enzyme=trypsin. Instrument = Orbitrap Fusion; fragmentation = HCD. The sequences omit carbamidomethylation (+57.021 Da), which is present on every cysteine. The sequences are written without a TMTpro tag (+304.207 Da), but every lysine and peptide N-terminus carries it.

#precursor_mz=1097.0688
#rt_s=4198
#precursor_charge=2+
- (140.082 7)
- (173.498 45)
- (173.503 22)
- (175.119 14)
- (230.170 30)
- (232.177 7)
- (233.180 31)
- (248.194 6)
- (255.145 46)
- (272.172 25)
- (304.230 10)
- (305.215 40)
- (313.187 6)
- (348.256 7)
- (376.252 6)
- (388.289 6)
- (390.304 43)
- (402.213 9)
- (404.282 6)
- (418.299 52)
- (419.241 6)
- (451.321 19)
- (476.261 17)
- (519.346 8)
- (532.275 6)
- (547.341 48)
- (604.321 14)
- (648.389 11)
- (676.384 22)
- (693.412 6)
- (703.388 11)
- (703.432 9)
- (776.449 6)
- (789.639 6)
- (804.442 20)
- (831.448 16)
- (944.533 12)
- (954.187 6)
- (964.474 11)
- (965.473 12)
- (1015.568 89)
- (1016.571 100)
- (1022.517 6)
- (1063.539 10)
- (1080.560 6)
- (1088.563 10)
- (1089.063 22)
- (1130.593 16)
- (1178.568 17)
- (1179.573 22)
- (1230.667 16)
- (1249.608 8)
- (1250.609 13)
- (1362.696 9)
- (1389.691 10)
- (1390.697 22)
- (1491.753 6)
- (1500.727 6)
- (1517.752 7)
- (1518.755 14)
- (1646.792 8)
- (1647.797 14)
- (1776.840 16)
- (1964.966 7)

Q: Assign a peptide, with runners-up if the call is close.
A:
- LEEQCVDALQVQGFPR, probability 0.99

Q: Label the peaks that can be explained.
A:
* 1016.571 = y9 iso1
* 1015.568 = y9
* 418.299 = b1
* 547.341 = b2
* 255.145 = y2-NH3
* 390.304 = a1
* 305.215 = intact tag
* 272.172 = y2
* 1179.573 = b7 iso1
* 676.384 = b3
* 1089.063 = precursor-NH3++ iso1
* 804.442 = b4
* 476.261 = y4
* 1178.568 = b7
* 831.448 = y7
* 1130.593 = y10
* 1647.797 = y14 iso1
* 175.119 = y1
* 604.321 = y5
* 944.533 = y8
* 965.473 = b5 iso1
* 703.388 = y6
* 964.474 = b5
* 648.389 = a3
* 1063.539 = b6
* 1088.563 = precursor-NH3++
* 1389.691 = y12
* 1362.696 = b9
* 402.213 = y3-NH3
* 1646.792 = y14
* 519.346 = a2
* 1249.608 = b8
* 1517.752 = y13
* 419.241 = y3
* 776.449 = a4
* 313.187 = int(ALQ)
* 1500.727 = y13-NH3

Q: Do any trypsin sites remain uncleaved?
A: None present.

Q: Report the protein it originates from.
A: 5-oxoprolinase (Oplah, P97608), residues 554 to 569.